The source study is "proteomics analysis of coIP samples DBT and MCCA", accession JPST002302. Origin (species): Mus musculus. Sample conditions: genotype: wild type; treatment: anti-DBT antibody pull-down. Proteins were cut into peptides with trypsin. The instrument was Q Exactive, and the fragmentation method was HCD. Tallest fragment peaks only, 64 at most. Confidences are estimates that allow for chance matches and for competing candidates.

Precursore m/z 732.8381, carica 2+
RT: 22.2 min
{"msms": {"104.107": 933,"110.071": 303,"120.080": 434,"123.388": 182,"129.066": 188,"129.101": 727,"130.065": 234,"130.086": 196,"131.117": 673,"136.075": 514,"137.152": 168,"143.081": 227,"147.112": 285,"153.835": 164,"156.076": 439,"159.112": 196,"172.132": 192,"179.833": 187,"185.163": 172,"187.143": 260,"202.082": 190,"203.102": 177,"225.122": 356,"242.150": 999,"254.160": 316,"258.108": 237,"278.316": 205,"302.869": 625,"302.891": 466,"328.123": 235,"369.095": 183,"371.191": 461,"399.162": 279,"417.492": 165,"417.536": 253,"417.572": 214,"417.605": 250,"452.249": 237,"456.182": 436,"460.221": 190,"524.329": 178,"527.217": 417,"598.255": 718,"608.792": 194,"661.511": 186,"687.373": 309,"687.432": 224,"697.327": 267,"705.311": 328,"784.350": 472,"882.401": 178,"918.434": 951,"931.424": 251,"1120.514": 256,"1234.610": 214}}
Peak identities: 156.076: y1+, 328.123: y3+, 399.162: y4+, 456.182: y5+, 527.217: y6+, 598.255: y7+, 697.327: y8+, 784.350: y9+, 931.424: y10+, 242.150: b2+, 371.191: b3+, 225.122: b2-NH3+, 1120.514: b11-NH3+, 110.071: imm. H, 120.080: imm. F, 136.075: imm. Y
Plausible peptides:
1) LQEYFSVAAGAGDH | near certain, 99%
Modified residues: none | Calculated monoisotopic mass: 1463.6681 Da | Precursor error: -4.4 ppm | Cleavages seen: 11 of 13 | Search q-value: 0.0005 | Species: Mus musculus | Order not shown by the fragments: L1-Q2, G12-D13